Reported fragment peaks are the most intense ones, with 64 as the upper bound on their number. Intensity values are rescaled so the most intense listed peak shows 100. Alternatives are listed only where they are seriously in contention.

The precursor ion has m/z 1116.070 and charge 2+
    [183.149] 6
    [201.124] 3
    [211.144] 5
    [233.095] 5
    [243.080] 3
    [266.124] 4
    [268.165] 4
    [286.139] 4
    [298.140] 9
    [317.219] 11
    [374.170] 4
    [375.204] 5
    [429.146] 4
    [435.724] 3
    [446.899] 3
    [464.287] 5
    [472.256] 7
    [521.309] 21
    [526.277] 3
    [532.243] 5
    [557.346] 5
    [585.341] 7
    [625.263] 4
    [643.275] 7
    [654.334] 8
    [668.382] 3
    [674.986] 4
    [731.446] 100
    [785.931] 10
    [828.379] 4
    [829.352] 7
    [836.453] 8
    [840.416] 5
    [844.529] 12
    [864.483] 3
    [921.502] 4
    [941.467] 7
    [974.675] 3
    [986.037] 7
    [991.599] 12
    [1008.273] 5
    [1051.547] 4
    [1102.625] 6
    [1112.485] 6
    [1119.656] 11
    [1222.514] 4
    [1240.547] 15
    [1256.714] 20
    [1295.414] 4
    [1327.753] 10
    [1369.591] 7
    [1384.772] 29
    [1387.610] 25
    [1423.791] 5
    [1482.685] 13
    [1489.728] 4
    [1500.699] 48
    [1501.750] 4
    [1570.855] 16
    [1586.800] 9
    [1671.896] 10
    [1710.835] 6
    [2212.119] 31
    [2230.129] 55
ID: EMEGLTWGAHQFIPIGFGIK - 99%
Modifications: none | Calculated monoisotopic mass: 2230.1245 Da | Explained intensity: 71% | From protein: Elongation factor 1-beta (EFB1, P32471) | Taxon: Saccharomyces cerevisiae | Order taken from the database: G4-L5, P14-I15, G18-K20
Matched peaks:
* 183.149 = internal-IP-CO
* 211.144 = internal-IP
* 233.095 = a2
* 243.080 = b2-H2O
* 266.124 = internal-HQ
* 268.165 = internal-PIG
* 317.219 = y3
* 375.204 = internal-IGFG
* 429.146 = b4-H2O
* 464.287 = y4
* 472.256 = internal-PIGFG
* 521.309 = y5
* 526.277 = internal-HQFI
* 585.341 = internal-PIGFGI
* 643.275 = b6-H2O
* 731.446 = y7
* 785.931 = y14++
* 829.352 = b7-H2O
* 836.453 = y15++
* 844.529 = y8
* 921.502 = y17++
* 986.037 = y18++
* 991.599 = y9
* 1051.547 = y19++
* 1102.625 = y10-NH3
* 1112.485 = b10
* 1119.656 = y10
* 1240.547 = b11
* 1256.714 = y11
* 1327.753 = y12
* 1369.591 = b12-H2O
* 1384.772 = y13
* 1387.610 = b12
* 1482.685 = b13-H2O
* 1500.699 = b13
* 1570.855 = y14
* 1671.896 = y15
* 1710.835 = b15

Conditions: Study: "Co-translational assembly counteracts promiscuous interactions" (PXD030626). Sample source (organism): Saccharomyces cerevisiae. Conditions of this sample: material: affinity pull-down eluate. Proteins were proteolysed with trypsin. These spectra were measured on Orbitrap Fusion Lumos. Fragment m/z values are singly charged equivalents where a charge could be assigned, and as recorded otherwise.